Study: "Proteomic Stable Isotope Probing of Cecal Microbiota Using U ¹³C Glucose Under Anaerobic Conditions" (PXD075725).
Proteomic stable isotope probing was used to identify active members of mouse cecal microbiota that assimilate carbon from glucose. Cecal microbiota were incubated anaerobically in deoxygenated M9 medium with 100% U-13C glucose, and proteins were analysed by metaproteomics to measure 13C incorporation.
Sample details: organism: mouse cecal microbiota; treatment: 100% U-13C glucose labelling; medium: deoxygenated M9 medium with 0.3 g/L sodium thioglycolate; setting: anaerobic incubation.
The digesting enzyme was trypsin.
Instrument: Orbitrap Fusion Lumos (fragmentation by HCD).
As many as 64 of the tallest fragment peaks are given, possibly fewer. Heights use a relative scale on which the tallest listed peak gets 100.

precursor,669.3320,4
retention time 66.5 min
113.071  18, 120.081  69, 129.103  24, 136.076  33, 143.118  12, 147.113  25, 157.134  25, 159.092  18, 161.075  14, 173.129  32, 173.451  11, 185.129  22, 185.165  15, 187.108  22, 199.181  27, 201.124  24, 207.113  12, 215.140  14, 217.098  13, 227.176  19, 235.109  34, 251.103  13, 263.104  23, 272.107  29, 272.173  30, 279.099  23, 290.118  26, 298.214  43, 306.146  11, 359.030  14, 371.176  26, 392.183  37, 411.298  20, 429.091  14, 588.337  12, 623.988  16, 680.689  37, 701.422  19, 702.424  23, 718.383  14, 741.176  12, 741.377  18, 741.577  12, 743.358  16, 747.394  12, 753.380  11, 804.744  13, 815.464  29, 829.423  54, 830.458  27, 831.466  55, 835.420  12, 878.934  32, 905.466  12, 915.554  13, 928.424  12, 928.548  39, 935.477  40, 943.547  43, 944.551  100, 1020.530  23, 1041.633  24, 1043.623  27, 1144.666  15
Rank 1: FDGDSLGILSAIHEQSSDIDRGVSR - 0.90
Elemental formula: C112H180N34O42
Theoretical neutral mass: 2673.2994 Da
Share of listed intensity explained: 23%
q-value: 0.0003
Residues whose order the peaks leave open: F1-D2, G3-D4, G7-I8, A11-I12, H13-R25
Explained peaks: imm(F) at 120.081; y17(2+) at 935.477; y19(3+) at 680.689; a2 at 235.109; y16(2+) at 878.934; b2 at 263.104; y19(2+) at 1020.530; y17(3+) at 623.988; y13(2+) at 743.358; y20(3+) at 718.383; y23(3+) at 804.744; y21(3+) at 747.394; b18-NH3(2+) at 928.424; y15(2+) at 835.420